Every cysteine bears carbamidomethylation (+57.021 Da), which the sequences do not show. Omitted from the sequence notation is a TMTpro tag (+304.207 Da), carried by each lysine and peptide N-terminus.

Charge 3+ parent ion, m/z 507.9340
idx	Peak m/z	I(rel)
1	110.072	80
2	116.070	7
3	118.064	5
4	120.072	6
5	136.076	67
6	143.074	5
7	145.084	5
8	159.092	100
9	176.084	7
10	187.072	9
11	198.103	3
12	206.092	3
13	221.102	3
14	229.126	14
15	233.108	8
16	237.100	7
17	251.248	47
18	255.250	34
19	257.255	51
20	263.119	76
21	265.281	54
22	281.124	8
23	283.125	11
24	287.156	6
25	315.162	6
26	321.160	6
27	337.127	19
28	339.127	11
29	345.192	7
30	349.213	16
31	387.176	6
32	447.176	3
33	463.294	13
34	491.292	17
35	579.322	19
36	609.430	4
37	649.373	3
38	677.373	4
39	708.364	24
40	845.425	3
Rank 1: WWHEGALYR (probable)
Formula: C67[13C]7H101N17[15N]2O16; Calculated monoisotopic mass: 1520.7849 Da; Intensity explained: 44%; Bonds covered: 4 of 8; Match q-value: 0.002; Precursor neutral mass: 1520.780 Da
Peak labels: H immonium 110.072 | Y immonium 136.076 | W immonium 159.092 | int EG 187.072 | a1 463.294 | b1 491.292 | y5 579.322 | a2 649.373 | b2 677.373 | y6 708.364 | y7 845.425

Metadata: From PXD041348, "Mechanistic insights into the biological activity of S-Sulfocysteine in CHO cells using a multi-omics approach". This one is from Cricetulus griseus. Sample conditions: run type: fraction series; strain: CHO-K1 GS; material: cells; extract: tryptic peptides, high pH reversed-phase fraction; fraction: fraction 4. Proteolytic enzyme: trypsin. Spectrometer: timsTOF Pro.